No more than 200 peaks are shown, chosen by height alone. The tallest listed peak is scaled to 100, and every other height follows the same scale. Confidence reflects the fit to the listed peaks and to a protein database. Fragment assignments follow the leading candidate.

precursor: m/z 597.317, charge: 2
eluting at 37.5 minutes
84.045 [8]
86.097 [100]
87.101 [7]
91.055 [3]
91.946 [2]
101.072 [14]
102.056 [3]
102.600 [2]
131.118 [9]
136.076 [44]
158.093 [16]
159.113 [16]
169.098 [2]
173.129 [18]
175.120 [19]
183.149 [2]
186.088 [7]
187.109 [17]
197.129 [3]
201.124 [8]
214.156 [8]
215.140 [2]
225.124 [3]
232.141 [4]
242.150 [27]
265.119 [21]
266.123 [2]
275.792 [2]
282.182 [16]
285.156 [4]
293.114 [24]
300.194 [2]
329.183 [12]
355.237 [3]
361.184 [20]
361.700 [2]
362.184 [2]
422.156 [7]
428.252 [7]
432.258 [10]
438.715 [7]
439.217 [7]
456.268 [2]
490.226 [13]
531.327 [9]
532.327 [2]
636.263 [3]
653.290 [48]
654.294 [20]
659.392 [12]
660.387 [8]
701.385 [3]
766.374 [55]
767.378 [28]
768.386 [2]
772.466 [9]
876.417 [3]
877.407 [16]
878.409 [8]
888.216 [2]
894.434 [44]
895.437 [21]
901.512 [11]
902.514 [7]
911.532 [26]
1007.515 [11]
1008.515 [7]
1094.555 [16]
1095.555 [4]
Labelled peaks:
175.12 y(1)
361.18 y(3)
490.23 y(4)
653.29 y(5)
766.37 y(6)
894.43 y(7)
1007.52 y(8)
1094.56 y(9)
187.11 b(2)
300.19 b(3)
428.25 b(4)
158.09 y(1)-NH3
636.26 y(5)-NH3
876.42 y(7)-H2O
877.41 y(7)-NH3
438.72 y(7)-H2O²⁺
169.10 b(2)-H2O
282.18 b(3)-H2O
159.11 a(2)
173.13 SI-CO internal
201.12 SI internal
214.16 IQ-CO internal
242.15 IQ internal
329.18 SIQ internal
355.24 IQI internal
84.05 E-H2O immonium
86.10 L/I immonium
101.07 Q immonium
102.06 E immonium
136.08 Y immonium
87.10 L/I immonium 13C
362.18 y(3) 13C
439.22 y(7)-H2O²⁺ 13C
654.29 y(5) 13C
767.38 y(6) 13C
768.39 y(6) 13C2
878.41 y(7)-NH3 13C
895.44 y(7) 13C
1008.52 y(8) 13C
1095.56 y(9) 13C
Peptide call: VSIQIYEGER (prob. 99%)
Modified residues: none | Elemental formula: C52H84N14O18 | Monoisotopic mass: 1192.6088 Da | Intensity explained: 77% | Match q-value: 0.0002 | Source protein: Luminal-binding protein 2 (bip2, Q8T869) | Location: 464-473 | Organism: Dictyostelium discoideum | Precursor neutral mass: 1192.619 Da
Probably co-isolated: YEELQVTVGR/2 at m/z 597.32, with y(2) 232.14, b(2) 293.11, b(3) 422.16, y(4) 432.26, y(5) 531.33, y(7) 772.47, y(8) 901.51

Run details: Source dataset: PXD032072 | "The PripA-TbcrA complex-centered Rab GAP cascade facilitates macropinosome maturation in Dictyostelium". Organism of origin: Dictyostelium discoideum. Protease for the digest: trypsin. Peptides were fragmented with HCD and the spectra were recorded on Q Exactive.